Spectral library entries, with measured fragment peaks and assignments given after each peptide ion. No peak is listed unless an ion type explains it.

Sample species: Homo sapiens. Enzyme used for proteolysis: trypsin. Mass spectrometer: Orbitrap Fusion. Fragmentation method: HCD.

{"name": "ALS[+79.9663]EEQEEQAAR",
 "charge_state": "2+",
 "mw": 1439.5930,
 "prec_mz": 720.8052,
 "mass_to_charge": [102.054, 157.132, 175.118, 246.155, 317.191, 445.248, 512.235, 574.290, 703.333, 831.390, 960.432, 1158.495, 1159.496],
 "ab": [0.612, 0.655, 0.339, 0.284, 0.374, 0.332, 0.282, 0.318, 0.483, 1.000, 0.656, 0.332, 0.333],
 "ann": ["E immonium", "a(2)", "y(1)", "y(2)", "y(3)", "y(4)", "b(5)-98", "y(5)", "y(6)", "y(7)", "y(8)", "y(10)-98", "y(10)-98 isotope"]}
How sure: 99%